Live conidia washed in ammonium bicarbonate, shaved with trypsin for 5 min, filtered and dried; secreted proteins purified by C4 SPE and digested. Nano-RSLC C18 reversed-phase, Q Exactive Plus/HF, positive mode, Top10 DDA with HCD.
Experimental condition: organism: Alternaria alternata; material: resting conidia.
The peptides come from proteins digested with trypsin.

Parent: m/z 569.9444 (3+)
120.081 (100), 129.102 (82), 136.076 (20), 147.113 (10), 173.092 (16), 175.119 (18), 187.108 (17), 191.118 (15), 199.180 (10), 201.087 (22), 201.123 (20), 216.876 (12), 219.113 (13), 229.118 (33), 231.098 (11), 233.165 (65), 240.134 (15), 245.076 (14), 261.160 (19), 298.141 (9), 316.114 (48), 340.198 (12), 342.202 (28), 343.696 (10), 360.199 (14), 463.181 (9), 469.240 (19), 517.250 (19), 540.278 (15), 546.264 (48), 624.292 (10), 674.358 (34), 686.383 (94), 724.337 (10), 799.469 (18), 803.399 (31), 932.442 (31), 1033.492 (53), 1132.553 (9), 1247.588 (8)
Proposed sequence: IFAEDVTEEKGENAR
Conf.: confident, 99%
Share of listed intensity explained: 61%; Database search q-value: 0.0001; From protein: T-complex protein 1 subunit beta (AA0117_g11035, A0A177D343); Location: 7-21; Neutral mass: 1706.811 Da
Fragment matches:
mz,ion
175.119,y1
360.199,y3
546.264,y5
674.358,y6
803.399,y7
932.442,y8
1033.492,y9
517.250,y9²⁺
1132.553,y10
1247.588,y11
624.292,y11²⁺
724.337,y13²⁺
261.160,b2
233.165,a2
173.092,int AE-CO
191.118,int FA-CO
201.087,int AE
201.123,int VT
219.113,int FA
231.098,int TE
245.076,int ED
316.114,int AED
463.181,int FAED
120.081,immonium F